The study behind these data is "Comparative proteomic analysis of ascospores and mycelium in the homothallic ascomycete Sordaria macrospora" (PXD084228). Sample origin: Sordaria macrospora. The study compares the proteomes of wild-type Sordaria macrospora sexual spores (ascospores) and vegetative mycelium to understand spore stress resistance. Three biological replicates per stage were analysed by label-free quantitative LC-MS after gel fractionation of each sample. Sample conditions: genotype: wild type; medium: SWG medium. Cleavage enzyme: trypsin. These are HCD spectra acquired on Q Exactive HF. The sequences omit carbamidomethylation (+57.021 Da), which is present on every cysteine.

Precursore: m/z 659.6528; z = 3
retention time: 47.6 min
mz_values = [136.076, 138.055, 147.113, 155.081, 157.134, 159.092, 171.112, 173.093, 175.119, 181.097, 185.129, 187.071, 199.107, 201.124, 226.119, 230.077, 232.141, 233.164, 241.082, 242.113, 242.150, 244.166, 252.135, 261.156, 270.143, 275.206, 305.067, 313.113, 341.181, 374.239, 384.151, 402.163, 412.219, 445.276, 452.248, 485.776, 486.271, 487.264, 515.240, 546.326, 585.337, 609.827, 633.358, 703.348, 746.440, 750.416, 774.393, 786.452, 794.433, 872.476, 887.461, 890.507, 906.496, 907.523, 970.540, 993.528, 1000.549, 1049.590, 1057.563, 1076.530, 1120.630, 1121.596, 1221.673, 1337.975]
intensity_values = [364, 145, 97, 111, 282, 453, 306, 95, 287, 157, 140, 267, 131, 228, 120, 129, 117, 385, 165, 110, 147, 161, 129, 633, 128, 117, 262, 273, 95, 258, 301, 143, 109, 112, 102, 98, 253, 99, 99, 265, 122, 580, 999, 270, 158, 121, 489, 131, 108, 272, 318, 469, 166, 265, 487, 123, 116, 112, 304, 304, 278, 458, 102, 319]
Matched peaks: 147.11 is y1 +K, 261.16 is y3 +GG, 374.24 is y4 +L, 445.28 is y5 +A, 546.33 is y6 +T, 633.36 is y7 +S, 746.44 is y8 +L, 230.08 is b2 +ND, 402.16 is b4 +TA, 313.11 is b3-H2O, 384.15 is b4-H2O, 242.15 is internal-ALG
ID: NDTALQEEGEGSLSTALGGK
Match probability: 99%
Theoretical neutral mass: 1975.9334 Da; Mass error: +1.6 ppm; Intensity explained: 24%; Taxon: Sordaria macrospora; Observed mass: 1975.937 Da; Order not shown by the fragments: N1-D2, T3-A4, L5-S12